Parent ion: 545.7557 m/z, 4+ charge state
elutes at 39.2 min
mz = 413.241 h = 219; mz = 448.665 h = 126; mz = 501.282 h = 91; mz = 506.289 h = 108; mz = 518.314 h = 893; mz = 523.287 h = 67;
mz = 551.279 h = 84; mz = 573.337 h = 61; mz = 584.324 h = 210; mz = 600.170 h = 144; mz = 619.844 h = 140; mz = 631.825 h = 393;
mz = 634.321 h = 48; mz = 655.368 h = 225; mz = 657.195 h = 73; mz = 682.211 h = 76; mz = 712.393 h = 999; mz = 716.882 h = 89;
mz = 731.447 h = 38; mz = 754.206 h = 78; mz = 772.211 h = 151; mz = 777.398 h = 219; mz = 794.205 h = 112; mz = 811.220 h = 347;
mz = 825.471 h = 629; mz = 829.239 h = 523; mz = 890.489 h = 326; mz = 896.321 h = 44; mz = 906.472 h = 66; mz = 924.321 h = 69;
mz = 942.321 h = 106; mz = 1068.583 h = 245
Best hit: AGSMDNGDGIAVGWLGHPVFR plus an aluminium ion in place of three protons (+23.958 Da), site not determined - very likely
Precursor neutral mass: 2178.994 Da
Ion assignments: y7++ 413.24; y4-NH3 501.28; y8++ 506.29; y4 518.31; y10++ 584.32; b6 600.17; y11++ 619.84; y5 655.37; b7 657.20; y6 712.39; b8-H2O 754.21; b8 772.21; b9-H2O 811.22; y7 825.47; b9 829.24; b10-H2O 924.32; b10 942.32; y9 1068.58

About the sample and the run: The sample derives from Arabidopsis thaliana. Recorded for this sample: strain: Col-0; time: 2.5 weeks growth; medium: soil, 16 hour photoperiod. Proteolysis: trypsin. For these measurements the instrument was Q Exactive.